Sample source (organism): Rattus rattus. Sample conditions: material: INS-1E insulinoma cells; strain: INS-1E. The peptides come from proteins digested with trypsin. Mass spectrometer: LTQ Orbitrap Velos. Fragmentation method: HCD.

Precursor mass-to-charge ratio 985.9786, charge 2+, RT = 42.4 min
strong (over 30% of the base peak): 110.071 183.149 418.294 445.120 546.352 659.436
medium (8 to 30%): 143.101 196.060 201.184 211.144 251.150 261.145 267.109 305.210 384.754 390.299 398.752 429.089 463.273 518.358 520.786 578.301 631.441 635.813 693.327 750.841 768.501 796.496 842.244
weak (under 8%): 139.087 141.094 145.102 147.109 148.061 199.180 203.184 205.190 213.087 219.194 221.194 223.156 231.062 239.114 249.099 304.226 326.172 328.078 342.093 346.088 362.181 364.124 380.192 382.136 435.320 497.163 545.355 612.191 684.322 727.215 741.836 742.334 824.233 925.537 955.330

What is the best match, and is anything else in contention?
(itraq8)-LQLHEDDDDDPLIE (0.99)

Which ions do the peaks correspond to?
ion	m/z
immonium H	110.071
y1	148.061
internal PL-CO	183.149
internal PL	211.144
internal DP	213.087
internal LH-CO	223.156
internal DD	231.062
internal HE-CO	239.114
internal HE-H2O	249.099
internal LH	251.150
y2	261.145
internal HE	267.109
cleaved tag	305.210
internal DPL	326.172
internal DDD	346.088
internal LHE-H2O	362.181
internal HED-H2O	364.124
internal LHE	380.192
internal HED	382.136
a1	390.299
b1	418.294
internal HEDD	497.163
a2	518.358
b2	546.352
b7²⁺	578.301
a3	631.441
b8²⁺	635.813
b3	659.436
b9-H2O²⁺	684.322
b9²⁺	693.327
b10-H2O²⁺	741.836
b10-NH3²⁺	742.334
b10²⁺	750.841
a4	768.501
b4	796.496
b5	925.537

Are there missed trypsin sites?
Missed sites: 0.